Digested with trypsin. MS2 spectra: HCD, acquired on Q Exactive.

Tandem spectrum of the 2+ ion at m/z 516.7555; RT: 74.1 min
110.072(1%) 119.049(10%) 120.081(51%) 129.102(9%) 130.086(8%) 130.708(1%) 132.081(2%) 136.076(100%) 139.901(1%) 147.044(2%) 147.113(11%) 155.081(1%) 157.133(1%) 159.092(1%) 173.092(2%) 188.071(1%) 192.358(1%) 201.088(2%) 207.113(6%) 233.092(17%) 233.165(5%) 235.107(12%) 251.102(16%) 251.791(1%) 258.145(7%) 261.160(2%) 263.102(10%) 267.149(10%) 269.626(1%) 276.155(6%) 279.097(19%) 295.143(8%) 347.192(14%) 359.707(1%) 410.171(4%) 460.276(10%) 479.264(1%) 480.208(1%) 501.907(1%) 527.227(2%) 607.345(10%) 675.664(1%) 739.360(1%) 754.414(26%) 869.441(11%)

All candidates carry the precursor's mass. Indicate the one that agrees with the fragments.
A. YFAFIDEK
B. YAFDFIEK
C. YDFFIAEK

It's C: YDFFIAEK. Matching the b and y ions to the spectrum gives 3 for A, 4 for B and 8 for C.

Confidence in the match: 99%
Annotated peaks: y1 at 147.113 | y2 at 276.155 | y3 at 347.192 | y4 at 460.276 | y5 at 607.345 | y6 at 754.414 | y7 at 869.441 | b2 at 279.097 | y1-H2O at 129.102 | y1-NH3 at 130.086 | y2-H2O at 258.145 | a2 at 251.102 | internal AE-CO at 173.092 | internal AE at 201.088 | internal FI-CO at 233.165 | internal DF-CO at 235.107 | internal FI at 261.160 | internal DF at 263.102 | internal FF-CO at 267.149 | internal FF at 295.143 | internal DFF at 410.171 | internal FFIA at 479.264 | immonium F at 120.081 | immonium Y at 136.076